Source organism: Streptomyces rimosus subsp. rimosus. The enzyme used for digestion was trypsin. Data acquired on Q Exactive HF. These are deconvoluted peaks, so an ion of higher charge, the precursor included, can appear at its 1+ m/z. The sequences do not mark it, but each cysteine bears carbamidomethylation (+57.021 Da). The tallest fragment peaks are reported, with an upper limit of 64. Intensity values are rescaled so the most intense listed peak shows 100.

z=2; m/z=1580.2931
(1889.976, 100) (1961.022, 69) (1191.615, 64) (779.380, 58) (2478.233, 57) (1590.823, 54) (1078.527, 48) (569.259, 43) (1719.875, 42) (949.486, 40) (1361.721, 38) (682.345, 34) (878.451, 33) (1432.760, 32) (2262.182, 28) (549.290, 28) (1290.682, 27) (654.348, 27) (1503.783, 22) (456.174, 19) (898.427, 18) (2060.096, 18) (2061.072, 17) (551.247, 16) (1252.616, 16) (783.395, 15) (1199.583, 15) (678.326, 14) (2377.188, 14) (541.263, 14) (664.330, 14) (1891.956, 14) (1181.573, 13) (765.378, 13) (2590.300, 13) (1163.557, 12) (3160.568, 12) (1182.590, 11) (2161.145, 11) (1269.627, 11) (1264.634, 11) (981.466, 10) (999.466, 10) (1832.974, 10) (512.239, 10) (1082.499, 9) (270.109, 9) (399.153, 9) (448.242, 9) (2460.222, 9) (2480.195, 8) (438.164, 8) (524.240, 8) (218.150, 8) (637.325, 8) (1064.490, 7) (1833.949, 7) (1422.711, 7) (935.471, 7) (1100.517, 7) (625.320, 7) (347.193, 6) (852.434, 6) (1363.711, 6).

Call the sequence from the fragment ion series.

The precursor sits at m/z 1580.2931 with charge 2+, so the neutral mass is 3158.572 Da.

Beginning at water plus a proton (19.018), read the y ions from the C-terminus:
y2 218.150: +199.132 = a gap that could be A + K
y3 347.193: +129.043 = E
y4 448.242: +101.049 = T
y5 549.290: +101.048 = T
y6 678.326: +129.036 = E
y7 779.380: +101.054 = T
y8 878.451: +99.071 = V
y9 949.486: +71.035 = A
y10 1078.527: +129.041 = E
y11 1191.615: +113.088 = L/I
y12 1290.682: +99.067 = V
y13 1361.721: +71.039 = A
y14 1432.760: +71.039 = A
y15 1503.783: +71.023 = A
y16 1590.823: +87.040 = S
y17 1719.875: +129.052 = E
y18 1832.974: +113.099 = L/I
y19 1889.976: +57.002 = G
y20 1961.022: +71.046 = A
y21 2060.096: +99.074 = V
y22 2161.145: +101.049 = T
y23 2262.182: +101.037 = T
What remains between the final y ion and the whole peptide (MH+)? 897.40 = a gap, not read here

With a proton (1.007) as the starting point, the b ladder from the N-terminus reads:
b 270.109: +269.102 = a gap, not read here
b 456.174: +186.065 = a gap that could be W, or A + D, or E + G
b 569.259: +113.085 = L/I
b 682.345: +113.086 = L/I
b 783.395: +101.050 = T
b 898.427: +115.032 = D
b 999.466: +101.039 = T
b 1100.517: +101.051 = T
b 1199.583: +99.066 = V

What the steps support is [gap 269.102][gap 186.065]LLTDTTVAGLESAAAVLEAVTETTE[gap 199.132]; they leave the rest open. Each L may be isoleucine.

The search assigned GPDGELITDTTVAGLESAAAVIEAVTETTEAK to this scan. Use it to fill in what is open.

The gap of 269.102 is GPD, calculated 269.101.
The gap of 186.065 is GE, calculated 186.064.
The gap of 199.132 is AK, calculated 199.132.
Calculated mass 3158.572 Da; observed 3158.572 Da.

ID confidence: secure
Assignments:
y_2 218.150
b_3 270.109
y_3 347.193
int PDGE 399.153
b_5-H2O 438.164
y_4 448.242
b_5 456.174
int PDGEL 512.239
a_6 541.263
y_5 549.290
b_6-H2O 551.247
b_6 569.259
int PDGELI 625.320
a_7 654.348
b_7-H2O 664.330
y_6 678.326
b_7 682.345
b_8-H2O 765.378
y_7 779.380
b_8 783.395
y_8 878.451
b_9 898.427
y_9 949.486
b_10-H2O 981.466
b_10 999.466
y_10 1078.527
b_11-H2O 1082.499
b_11 1100.517
b_12-H2O 1181.573
y_11 1191.615
b_12 1199.583
b_13-H2O 1252.616
y_12 1290.682
y_13 1361.721
b_15-H2O 1422.711
y_14 1432.760
y_15 1503.783
y_16 1590.823
y_17 1719.875
y_18 1832.974
y_19 1889.976
y_20 1961.022
y_21 2060.096
y_22 2161.145
y_23 2262.182
y_24 2377.188
y_25-H2O 2460.222
y_25 2478.233